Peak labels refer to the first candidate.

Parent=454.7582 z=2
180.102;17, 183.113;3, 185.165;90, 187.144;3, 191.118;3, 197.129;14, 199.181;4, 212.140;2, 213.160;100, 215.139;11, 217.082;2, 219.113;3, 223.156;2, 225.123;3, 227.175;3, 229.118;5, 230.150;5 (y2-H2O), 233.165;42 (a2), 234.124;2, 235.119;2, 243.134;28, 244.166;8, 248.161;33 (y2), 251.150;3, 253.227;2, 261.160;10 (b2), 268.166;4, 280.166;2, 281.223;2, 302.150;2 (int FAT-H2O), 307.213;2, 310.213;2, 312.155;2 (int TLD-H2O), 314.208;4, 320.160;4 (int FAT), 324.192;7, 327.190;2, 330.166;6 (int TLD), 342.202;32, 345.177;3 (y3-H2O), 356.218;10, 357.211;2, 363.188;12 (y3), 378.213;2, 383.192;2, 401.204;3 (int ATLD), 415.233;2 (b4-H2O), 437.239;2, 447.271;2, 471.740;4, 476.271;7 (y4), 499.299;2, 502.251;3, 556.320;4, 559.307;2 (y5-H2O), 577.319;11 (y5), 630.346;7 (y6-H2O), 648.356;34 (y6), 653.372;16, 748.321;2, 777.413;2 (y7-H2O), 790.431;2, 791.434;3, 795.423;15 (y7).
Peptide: LFATLDTK
Chance of being right: 0.99
PTMs: none; Calculated monoisotopic mass: 907.5015 Da; Bond coverage: 6 of 7; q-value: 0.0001; Neutral mass: 907.502 Da; Order not fixed by the main ion series: T7-K8

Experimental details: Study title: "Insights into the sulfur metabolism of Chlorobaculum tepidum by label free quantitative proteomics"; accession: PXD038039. The analysed material came from Chlorobaculum tepidum TLS. Conditions of this sample: material: whole cell lysate; time: 40 hours post incubation. Digestion: trypsin. Fragmentation | HCD.